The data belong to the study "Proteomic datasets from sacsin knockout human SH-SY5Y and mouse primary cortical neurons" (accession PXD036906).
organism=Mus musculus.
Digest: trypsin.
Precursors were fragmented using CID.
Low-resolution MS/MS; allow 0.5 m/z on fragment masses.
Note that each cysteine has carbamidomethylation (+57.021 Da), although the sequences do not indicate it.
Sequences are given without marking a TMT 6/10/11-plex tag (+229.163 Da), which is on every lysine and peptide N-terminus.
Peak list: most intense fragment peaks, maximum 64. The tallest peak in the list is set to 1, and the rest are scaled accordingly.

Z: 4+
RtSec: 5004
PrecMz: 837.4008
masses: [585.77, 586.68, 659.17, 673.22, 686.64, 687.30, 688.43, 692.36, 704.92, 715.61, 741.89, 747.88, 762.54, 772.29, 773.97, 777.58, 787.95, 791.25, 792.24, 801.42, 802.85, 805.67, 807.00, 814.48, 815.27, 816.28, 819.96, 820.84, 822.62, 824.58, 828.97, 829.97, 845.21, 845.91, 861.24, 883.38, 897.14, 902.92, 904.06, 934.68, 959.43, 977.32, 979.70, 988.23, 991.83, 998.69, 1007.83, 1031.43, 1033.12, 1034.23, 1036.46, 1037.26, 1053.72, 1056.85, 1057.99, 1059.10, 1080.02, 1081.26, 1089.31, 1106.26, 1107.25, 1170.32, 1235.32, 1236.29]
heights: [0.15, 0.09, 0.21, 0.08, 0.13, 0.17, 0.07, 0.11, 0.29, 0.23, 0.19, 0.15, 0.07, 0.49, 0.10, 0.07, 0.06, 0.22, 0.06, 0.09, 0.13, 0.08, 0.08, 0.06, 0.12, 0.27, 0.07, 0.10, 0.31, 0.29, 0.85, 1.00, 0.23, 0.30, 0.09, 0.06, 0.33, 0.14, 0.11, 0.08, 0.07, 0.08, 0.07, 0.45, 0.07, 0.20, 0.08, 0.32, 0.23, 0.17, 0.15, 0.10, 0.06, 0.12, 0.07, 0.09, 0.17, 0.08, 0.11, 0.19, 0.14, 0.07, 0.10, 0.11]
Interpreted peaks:
mz,ion
585.77,y10 2+
659.17,y5
686.64,b9 2+
772.29,b11 2+ or b18 3+
791.25,b4
792.24,b4 isotope
845.21,y15 2+
861.24,y7
902.92,y16 2+
959.43,y17 2+
988.23,y18 2+
1033.12,y9
1034.23,y9 isotope
1080.02,b17-H2O 2+
1106.26,b7
1107.25,b7 isotope
1170.32,y10
1235.32,b8
Possible peptides: {"FWEVISDEHGIDPTGTYHGDSDLQ(deam)LER": "90%"}
Formula: C145[13C]4H217N36[15N]O51 | Intensity explained: 30% | Cleavages seen: 11 of 26 | Observed mass: 3345.574 Da | Order taken from the database: F1-V4, I5-D7, P13-Y17, G19-D20, S21-D22, L23-R27